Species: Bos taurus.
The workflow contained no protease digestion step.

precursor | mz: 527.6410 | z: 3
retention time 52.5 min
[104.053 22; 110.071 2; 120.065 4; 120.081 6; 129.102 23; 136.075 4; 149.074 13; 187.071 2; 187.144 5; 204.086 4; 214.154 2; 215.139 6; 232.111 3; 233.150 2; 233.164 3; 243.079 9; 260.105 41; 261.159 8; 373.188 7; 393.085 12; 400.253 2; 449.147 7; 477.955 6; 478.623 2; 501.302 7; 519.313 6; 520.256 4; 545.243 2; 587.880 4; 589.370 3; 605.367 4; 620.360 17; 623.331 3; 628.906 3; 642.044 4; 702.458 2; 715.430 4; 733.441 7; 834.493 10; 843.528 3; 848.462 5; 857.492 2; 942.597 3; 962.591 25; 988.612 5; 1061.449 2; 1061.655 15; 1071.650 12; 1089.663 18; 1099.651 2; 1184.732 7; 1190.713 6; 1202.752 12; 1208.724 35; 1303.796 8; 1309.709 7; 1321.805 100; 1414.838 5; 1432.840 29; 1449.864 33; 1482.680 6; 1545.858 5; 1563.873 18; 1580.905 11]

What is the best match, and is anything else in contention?
MQIFVKTLTGKTIT, confident, 99%

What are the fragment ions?
104.053 -> imm(M) | 120.065 -> y1 | 120.081 -> imm(F) | 215.139 -> y2-H2O | 232.111 -> a2 | 233.150 -> y2 | 233.164 -> internal IF-CO | 243.079 -> b2-NH3 | 260.105 -> b2 | 261.159 -> internal IF | 373.188 -> b3 | 400.253 -> internal LTGK | 501.302 -> y5-H2O | 519.313 -> y5 | 520.256 -> b4 | 620.360 -> y6 | 715.430 -> y7-H2O | 733.441 -> y7 | 834.493 -> y8 | 848.462 -> b7 | 962.591 -> y9 | 1061.655 -> y10 | 1190.713 -> y11-H2O | 1208.724 -> y11 | 1303.796 -> y12-H2O | 1321.805 -> y12 | 1432.840 -> y13-NH3 | 1449.864 -> y13 | 1580.905 -> parent

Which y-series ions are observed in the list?
y1, y2, y5, y6, y7, y8, y9, y10, y11, y12 and y13.

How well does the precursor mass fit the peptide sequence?
The error is +0.3 ppm relative to the theoretical m/z of 527.6409.